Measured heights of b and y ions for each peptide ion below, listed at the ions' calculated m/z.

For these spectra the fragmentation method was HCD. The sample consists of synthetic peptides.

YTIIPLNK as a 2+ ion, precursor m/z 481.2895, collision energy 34
147.113 [55] [y1]
236.150 [10] [y4^2+]
261.156 [327] [y2]
265.118 [141] [b2]
374.240 [65] [y3]
378.202 [12] [b3]
471.293 [999] [y4]
584.377 [209] [y5]
697.461 [96] [y6]
798.508 [74] [y7]

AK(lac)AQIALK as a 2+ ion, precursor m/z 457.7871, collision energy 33
147.113 [303] [y1]
260.197 [192] [y2]
272.160 [336] [b2]
292.674 [12] [b5^2+]
331.234 [312] [y3]
343.198 [103] [b3]
422.269 [108] [y7^2+]
444.318 [172] [y4]
471.256 [62] [b4]
572.377 [145] [y5]
584.340 [245] [b5]
643.414 [999] [y6]
655.377 [14] [b6]
843.530 [88] [y7]

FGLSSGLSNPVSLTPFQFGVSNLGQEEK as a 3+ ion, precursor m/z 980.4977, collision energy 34
147.113 [223] [y1]
205.097 [160] [b2]
276.155 [161] [y2]
318.181 [118] [b3]
533.257 [93] [y4]
590.278 [746] [y5]
662.351 [132] [b7]
703.362 [319] [y6]
749.383 [100] [b8]
817.405 [286] [y7]
863.426 [383] [b9]
904.437 [989] [y8]
1003.505 [195] [y9]
1060.527 [999] [y10]
1207.595 [720] [y11]
1335.654 [221] [y12]
1579.775 [472] [y14]

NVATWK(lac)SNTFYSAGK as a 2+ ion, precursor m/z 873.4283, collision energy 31
147.113 [215] [y1]
204.134 [141] [y2]
214.119 [999] [b2]
275.171 [150] [y3]
285.156 [388] [b3]
362.203 [353] [y4]
386.203 [176] [b4]
387.195 [324] [y7^2+]
444.217 [43] [y8^2+]
525.267 [349] [y5]
672.335 [122] [y6]
680.830 [31] [y11^2+]
731.354 [36] [y12^2+]
772.399 [47] [b6]
773.383 [138] [y7]
800.376 [5] [b14^2+]
859.431 [35] [b7]
887.426 [176] [y8]
974.458 [515] [y9]
1174.574 [330] [y10]
1360.653 [195] [y11]
1461.701 [213] [y12]
1532.738 [59] [y13]

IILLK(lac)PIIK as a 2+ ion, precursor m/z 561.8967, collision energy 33
147.113 [125] [y1]
227.175 [655] [b2]
260.197 [119] [y2]
340.259 [114] [b3]
392.271 [70] [y6^2+]
448.813 [67] [y7^2+]
470.334 [999] [y4]
670.450 [471] [y5]
750.512 [42] [b6]
783.534 [471] [y6]
896.618 [981] [y7]
1009.702 [89] [y8]

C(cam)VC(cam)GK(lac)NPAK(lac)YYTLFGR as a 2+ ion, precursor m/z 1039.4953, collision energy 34
175.119 [362] [y1]
232.140 [168] [y2]
379.209 [153] [y3]
492.293 [96] [y4]
593.341 [179] [y5]
756.404 [178] [y6]
791.317 [55] [b6]
919.467 [337] [y7]
1119.583 [228] [y8]
1190.620 [115] [y9]
1287.673 [999] [y10]
1401.716 [396] [y11]
1658.854 [128] [y13]

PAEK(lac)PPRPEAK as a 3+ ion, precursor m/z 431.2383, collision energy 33
147.113 [178] [y1]
169.097 [167] [b2]
218.150 [211] [y2]
298.140 [78] [b3]
298.158 [14] [b5^2+]
397.730 [183] [y7^2+]
424.735 [34] [b7^2+]
444.245 [47] [y4]
497.788 [86] [y8^2+]
498.256 [71] [b4]
537.783 [72] [b9^2+]
562.309 [24] [y9^2+]
597.828 [71] [y10^2+]
600.346 [37] [y5]
697.399 [183] [y6]
794.452 [999] [y7]
848.462 [35] [b7]
994.568 [61] [y8]

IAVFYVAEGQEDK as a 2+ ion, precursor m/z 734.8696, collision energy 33
147.113 [252] [y1]
185.128 [999] [b2]
262.140 [81] [y2]
284.197 [482] [b3]
391.182 [99] [y3]
431.265 [54] [b4]
519.241 [44] [y4]
576.262 [477] [y5]
594.329 [72] [b5]
705.305 [345] [y6]
776.342 [837] [y7]
875.411 [753] [y8]
1038.474 [818] [y9]
1185.542 [620] [y10]
1284.611 [192] [y11]
1355.648 [80] [y12]

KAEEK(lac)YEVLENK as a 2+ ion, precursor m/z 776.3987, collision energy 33
147.113 [973] [y1]
200.139 [211] [b2]
261.156 [999] [y2]
329.182 [242] [b3]
390.198 [352] [y3]
458.225 [149] [b4]
475.727 [91] [b7^2+]
503.282 [505] [y4]
602.351 [233] [y5]
658.341 [347] [b5]
731.393 [360] [y6]
821.404 [325] [b6]
894.457 [391] [y7]
950.447 [738] [b7]
1049.515 [879] [b8]
1094.573 [311] [y8]
1162.599 [532] [b9]
1223.615 [279] [y9]
1291.642 [369] [b10]
1352.658 [316] [y10]
1405.685 [106] [b11]
1423.695 [495] [y11]

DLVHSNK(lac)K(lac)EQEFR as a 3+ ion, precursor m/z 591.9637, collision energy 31
175.119 [430] [y1]
226.119 [50] [y3^2+]
229.118 [247] [b2]
290.148 [23] [y4^2+]
322.187 [484] [y2]
328.187 [19] [b3]
354.669 [1] [y5^2+]
433.722 [78] [b7^2+]
451.230 [410] [y3]
454.727 [48] [y6^2+]
465.246 [203] [b4]
533.780 [2] [b8^2+]
552.278 [148] [b5]
554.785 [54] [y7^2+]
579.289 [569] [y4]
598.301 [79] [b9^2+]
666.321 [127] [b6]
708.331 [999] [y5]
723.852 [80] [y10^2+]
726.852 [7] [b11^2+]
773.386 [99] [y11^2+]
866.437 [431] [b7]
908.447 [440] [y6]
1066.553 [65] [b8]
1108.563 [18] [y7]
1195.595 [17] [b9]
1222.606 [27] [y8]
1309.638 [42] [y9]

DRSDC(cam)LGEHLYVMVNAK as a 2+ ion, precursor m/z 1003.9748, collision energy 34
147.113 [388] [y1]
218.150 [174] [y2]
332.193 [378] [y3]
474.194 [191] [b4]
535.720 [619] [b9^2+]
562.302 [188] [y5]
592.262 [591] [b10^2+]
661.370 [143] [y6]
673.793 [999] [b11^2+]
723.328 [604] [b12^2+]
788.848 [186] [b13^2+]
933.373 [448] [b8]
1183.516 [239] [b10]

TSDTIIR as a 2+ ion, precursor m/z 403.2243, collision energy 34
175.119 [999] [y1]
189.087 [50] [b2]
288.203 [528] [y2]
304.114 [55] [b3]
401.287 [97] [y3]

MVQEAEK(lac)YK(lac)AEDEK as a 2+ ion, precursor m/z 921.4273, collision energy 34
147.113 [189] [y1]
231.116 [339] [b2]
276.155 [346] [y2]
359.175 [415] [b3]
391.182 [359] [y3]
488.217 [208] [b4]
520.225 [395] [y4]
559.254 [84] [b5]
577.782 [27] [y8^2+]
591.262 [975] [y5]
688.297 [55] [b6]
791.378 [782] [y6]
888.413 [55] [b7]
954.441 [999] [y7]
1051.476 [37] [b8]
1154.558 [595] [y8]
1283.600 [555] [y9]
1354.637 [577] [y10]
1483.680 [358] [y11]
1611.738 [106] [y12]

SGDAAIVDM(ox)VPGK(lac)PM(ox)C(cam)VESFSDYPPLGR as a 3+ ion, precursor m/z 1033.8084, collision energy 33
145.061 [18] [b2]
175.119 [83] [y1]
232.140 [185] [y2]
260.088 [76] [b3]
270.169 [14] [y5^2+]
331.125 [60] [b4]
345.224 [22] [y3]
402.162 [299] [b5]
442.277 [174] [y4]
515.246 [244] [b6]
539.330 [999] [y5]
614.314 [107] [b7]
665.321 [13] [b13^2+]
702.393 [606] [y6]
713.848 [8] [b14^2+]
729.341 [66] [b8]
817.420 [153] [y7]
876.377 [151] [b9]
904.452 [378] [y8]
975.445 [226] [b10]
985.953 [57] [y16^2+]
1051.521 [239] [y9]
1129.519 [19] [b12]
1138.553 [360] [y10]
1267.595 [399] [y11]
1329.635 [138] [b13]
1366.664 [174] [y12]